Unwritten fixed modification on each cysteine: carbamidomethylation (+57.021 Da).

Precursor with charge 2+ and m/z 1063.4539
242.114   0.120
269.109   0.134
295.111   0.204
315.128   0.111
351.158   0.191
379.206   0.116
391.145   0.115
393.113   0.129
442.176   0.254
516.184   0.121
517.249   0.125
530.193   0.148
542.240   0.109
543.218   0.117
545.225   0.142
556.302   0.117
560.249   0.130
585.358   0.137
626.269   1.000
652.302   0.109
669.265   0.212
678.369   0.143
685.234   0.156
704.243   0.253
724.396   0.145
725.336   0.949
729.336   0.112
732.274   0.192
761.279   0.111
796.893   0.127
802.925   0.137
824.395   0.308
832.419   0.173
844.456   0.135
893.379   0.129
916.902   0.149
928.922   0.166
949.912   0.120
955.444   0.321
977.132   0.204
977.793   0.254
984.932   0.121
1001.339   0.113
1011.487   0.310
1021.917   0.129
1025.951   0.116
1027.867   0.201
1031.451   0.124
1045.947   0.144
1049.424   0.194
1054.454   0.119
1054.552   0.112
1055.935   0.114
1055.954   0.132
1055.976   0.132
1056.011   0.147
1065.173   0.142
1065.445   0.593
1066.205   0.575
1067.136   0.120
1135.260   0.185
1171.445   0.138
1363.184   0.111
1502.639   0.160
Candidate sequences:
1) M[Oxidation]FFTCGPNEAMVVSGFCR (confidence 0.90)
Molecular formula: C91H136N24O27S4; Mass error: +2.0 ppm; Share of listed intensity explained: 31%; Bonds covered: 7 of 17; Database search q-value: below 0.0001; Organism: Homo sapiens; Neutral mass: 2124.893 Da
Assignments:
242.114   0.120 (?)
269.109   0.134 (?)
295.111   0.204 (b2)
315.128   0.111 (internal NEA)
351.158   0.191 (?)
379.206   0.116 (?)
391.145   0.115 (?)
393.113   0.129 (?)
442.176   0.254 (b3)
516.184   0.121 (?)
517.249   0.125 (?)
530.193   0.148 (?)
542.240   0.109 (?)
543.218   0.117 (b4)
545.225   0.142 (?)
556.302   0.117 (?)
560.249   0.130 (?)
585.358   0.137 (?)
626.269   1.000 (y5)
652.302   0.109 (?)
669.265   0.212 (?)
678.369   0.143 (?)
685.234   0.156 (b5-H2O)
704.243   0.253 (?)
724.396   0.145 (?)
725.336   0.949 (y6)
729.336   0.112 (?)
732.274   0.192 (?)
761.279   0.111 (?)
796.893   0.127 (?)
802.925   0.137 (?)
824.395   0.308 (y7)
832.419   0.173 (?)
844.456   0.135 (?)
893.379   0.129 (?)
916.902   0.149 (?)
928.922   0.166 (?)
949.912   0.120 (?)
955.444   0.321 (y8)
977.132   0.204 (?)
977.793   0.254 (?)
984.932   0.121 (?)
1001.339   0.113 (?)
1011.487   0.310 (?)
1021.917   0.129 (?)
1025.951   0.116 (?)
1027.867   0.201 (?)
1031.451   0.124 (p-CH4SO²⁺)
1045.947   0.144 (?)
1049.424   0.194 (?)
1054.454   0.119 (p-H2O²⁺)
1054.552   0.112 (?)
1055.935   0.114 (?)
1055.954   0.132 (?)
1055.976   0.132 (?)
1056.011   0.147 (?)
1065.173   0.142 (?)
1065.445   0.593 (?)
1066.205   0.575 (?)
1067.136   0.120 (?)
1135.260   0.185 (?)
1171.445   0.138 (b10)
1363.184   0.111 (?)
1502.639   0.160 (?)

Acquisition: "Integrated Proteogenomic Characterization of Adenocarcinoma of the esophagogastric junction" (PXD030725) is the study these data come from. Sampled organism(s): Homo sapiens. The sample: material: esophagogastric junction tissue. Proteolysis was carried out with trypsin. Mass spectrometer used: autoflex.